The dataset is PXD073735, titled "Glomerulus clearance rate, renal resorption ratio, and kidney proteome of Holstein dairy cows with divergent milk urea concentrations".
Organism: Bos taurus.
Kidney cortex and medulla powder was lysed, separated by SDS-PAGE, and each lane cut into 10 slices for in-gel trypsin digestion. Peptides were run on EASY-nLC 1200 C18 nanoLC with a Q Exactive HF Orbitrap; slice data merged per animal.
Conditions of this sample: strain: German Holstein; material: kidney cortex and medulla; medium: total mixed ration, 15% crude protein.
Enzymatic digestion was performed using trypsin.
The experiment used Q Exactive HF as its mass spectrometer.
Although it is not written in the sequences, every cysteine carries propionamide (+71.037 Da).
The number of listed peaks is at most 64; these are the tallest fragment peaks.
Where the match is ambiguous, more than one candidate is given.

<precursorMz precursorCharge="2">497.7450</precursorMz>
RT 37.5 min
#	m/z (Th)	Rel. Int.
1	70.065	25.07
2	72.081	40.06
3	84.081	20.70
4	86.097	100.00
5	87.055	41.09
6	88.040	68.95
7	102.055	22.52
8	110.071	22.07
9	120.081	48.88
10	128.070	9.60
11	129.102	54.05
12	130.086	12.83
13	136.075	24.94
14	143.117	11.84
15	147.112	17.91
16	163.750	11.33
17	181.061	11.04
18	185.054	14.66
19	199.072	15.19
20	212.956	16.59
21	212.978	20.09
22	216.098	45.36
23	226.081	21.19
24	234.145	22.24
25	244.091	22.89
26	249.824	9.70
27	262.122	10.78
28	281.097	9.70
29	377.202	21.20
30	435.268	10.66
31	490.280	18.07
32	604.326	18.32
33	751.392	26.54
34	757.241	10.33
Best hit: NEFNLE(me)SK
Conf.: 0.90
Modified residues: methylation on E6
Formula: C43H67N11O16
Error: -1.3 ppm
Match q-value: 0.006
Observed mass: 993.475 Da
Stretches of unproven order: N1-E2
Annotation:
  84.081 K-NH3 immonium
  86.097 L/I immonium
  87.055 a1
  102.055 E immonium
  120.081 F immonium
  129.102 y1-H2O
  130.086 y1-NH3
  147.112 y1
  216.098 a2
  226.081 b2-H2O
  234.145 y2
  244.091 b2
  377.202 y3
  490.280 y4
  604.326 y5
  751.392 y6